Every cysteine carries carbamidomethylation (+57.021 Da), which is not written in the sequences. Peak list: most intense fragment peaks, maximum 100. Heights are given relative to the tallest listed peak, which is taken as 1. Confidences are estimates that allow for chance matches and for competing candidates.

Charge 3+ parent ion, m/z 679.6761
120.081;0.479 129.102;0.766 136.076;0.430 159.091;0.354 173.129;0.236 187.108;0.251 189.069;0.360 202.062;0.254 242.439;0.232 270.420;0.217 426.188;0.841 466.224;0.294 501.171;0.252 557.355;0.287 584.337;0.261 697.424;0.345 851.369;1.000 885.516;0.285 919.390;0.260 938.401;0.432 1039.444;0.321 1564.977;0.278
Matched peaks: 466.22 [y4] | 851.37 [y7 +PCQ] | 426.19 [y7^2+] | 938.40 [y8 +S] | 1039.44 [y9 +T] | 189.07 [b2 +GM] | 129.10 [y1-H2O] | 187.11 [y2-NH3] | 501.17 [internal-PCQD] | 584.34 [internal-PLKGST] | 120.08 [imm(F)]
Proposed peptide: GMIPLKGSTLTSPCQDFGK
Confidence: 90%
Modified residues: only the fixed ones; Calculated mass: 2036.0071 Da; Share of listed intensity explained: 62%; Cleavages seen: 5 of 18; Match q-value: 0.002; Protein's organism: Homo sapiens; Measured neutral mass: 2036.006 Da; Order taken from the database: G1-M2, I3-L10, P13-Q15, D16-K19

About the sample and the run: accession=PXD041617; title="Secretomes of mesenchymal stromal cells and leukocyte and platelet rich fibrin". Sample species: Homo sapiens. Recorded for this sample: material: L-PRF conditioned medium; extract: conditioned medium, 3 kDa ultrafiltration. The protease used was trypsin. For these measurements the instrument was LTQ Orbitrap Elite and fragmentation was done by HCD.